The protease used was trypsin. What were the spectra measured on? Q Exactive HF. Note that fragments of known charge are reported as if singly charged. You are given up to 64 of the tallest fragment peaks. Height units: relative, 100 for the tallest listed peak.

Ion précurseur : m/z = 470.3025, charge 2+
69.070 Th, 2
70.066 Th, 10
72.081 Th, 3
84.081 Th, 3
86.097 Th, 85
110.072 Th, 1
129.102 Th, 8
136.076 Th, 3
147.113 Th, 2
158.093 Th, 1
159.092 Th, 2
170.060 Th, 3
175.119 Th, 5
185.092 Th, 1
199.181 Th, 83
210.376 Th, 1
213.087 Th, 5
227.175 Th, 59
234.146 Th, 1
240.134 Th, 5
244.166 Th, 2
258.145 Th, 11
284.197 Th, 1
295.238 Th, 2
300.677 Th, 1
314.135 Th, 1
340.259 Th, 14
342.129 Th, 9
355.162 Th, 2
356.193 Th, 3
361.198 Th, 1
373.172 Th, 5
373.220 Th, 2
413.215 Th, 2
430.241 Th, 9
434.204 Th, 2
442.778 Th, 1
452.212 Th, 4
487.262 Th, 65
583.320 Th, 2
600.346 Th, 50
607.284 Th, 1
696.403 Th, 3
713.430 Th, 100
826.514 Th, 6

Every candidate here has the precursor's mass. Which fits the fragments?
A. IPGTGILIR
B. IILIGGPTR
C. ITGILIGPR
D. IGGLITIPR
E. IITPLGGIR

Answer: B, IILIGGPTR. Counting the matched b and y ions gives 2 for A, 10 for B, 2 for C, 2 for D and 4 for E.

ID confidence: 99%
Assigned peaks: immonium P = 70.066, immonium L/I = 86.097, y1-NH3 = 158.093, y1 = 175.119, a2 = 199.181, b2 = 227.175, internal LIG = 284.197, y6(2+) = 300.677, b3 = 340.259, y3-NH3 = 356.193, y3 = 373.220, y4-NH3 = 413.215, y4 = 430.241, y5 = 487.262, y6-NH3 = 583.320, y6 = 600.346, y7-NH3 = 696.403, y7 = 713.430, y8 = 826.514